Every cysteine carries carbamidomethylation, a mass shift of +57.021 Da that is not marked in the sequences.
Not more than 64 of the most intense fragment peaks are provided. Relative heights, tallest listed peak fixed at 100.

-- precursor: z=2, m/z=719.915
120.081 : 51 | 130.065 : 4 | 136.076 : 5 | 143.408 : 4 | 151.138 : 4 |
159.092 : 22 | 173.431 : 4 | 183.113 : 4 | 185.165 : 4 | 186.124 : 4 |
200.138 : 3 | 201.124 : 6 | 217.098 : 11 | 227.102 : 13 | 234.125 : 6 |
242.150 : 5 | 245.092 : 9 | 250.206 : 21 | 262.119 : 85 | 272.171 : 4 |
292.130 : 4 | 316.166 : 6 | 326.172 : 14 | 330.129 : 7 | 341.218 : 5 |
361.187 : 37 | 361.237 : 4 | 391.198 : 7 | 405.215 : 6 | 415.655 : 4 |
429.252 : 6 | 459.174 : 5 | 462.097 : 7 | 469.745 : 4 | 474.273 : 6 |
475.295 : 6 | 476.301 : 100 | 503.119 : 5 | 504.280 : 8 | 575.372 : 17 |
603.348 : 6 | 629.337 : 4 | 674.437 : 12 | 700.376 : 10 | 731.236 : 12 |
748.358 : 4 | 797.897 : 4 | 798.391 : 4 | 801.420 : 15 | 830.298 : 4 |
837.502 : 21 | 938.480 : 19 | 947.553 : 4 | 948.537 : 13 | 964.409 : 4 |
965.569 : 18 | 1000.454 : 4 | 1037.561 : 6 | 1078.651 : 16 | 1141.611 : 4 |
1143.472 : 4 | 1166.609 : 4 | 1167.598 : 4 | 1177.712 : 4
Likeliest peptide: FNVLQYVVPEVK[Label:2H(4)] (99%)
Modified residues: a SILAC label on K12
Matched intensity: 68%
Backbone bonds with an ion: 9 of 11
From protein: Eukaryotic translation initiation factor 3 subunit A (EIF3A, Q14152)
Protein positions: 377-388
Order taken from the database: F1-N2, P9-E10
Ions assigned: 120.081 (F immonium) | 136.076 (Y immonium) | 151.138 (y(1)) | 227.102 (int. PE) | 234.125 (a(2)) | 242.150 (int. LQ) | 245.092 (b(2)-NH3) | 250.206 (y(2)) | 262.119 (b(2)) | 292.130 (int. QY) | 326.172 (int. VPE) | 341.218 (int. VLQ) | 361.187 (b(3)) | 361.237 (y(3)-H2O) | 391.198 (int. QYV) | 405.215 (int. LQY) | 474.273 (b(4)) | 476.301 (y(4)) | 504.280 (int. VLQY) | 575.372 (y(5)) | 674.437 (y(6)) | 837.502 (y(7)) | 947.553 (y(8)-H2O) | 948.537 (y(8)-NH3) | 965.569 (y(8)) | 1078.651 (y(9)) | 1177.712 (y(10))

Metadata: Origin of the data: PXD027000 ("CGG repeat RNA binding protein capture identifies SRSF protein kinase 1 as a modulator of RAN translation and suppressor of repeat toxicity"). The sample comes from Homo sapiens. Conditions of this sample: strain: HEK293T; material: cells; extract: FLAG pull-down of PP7-tagged RNA. Digest: trypsin. The measurements used Orbitrap Fusion as the mass spectrometer and HCD for fragmentation.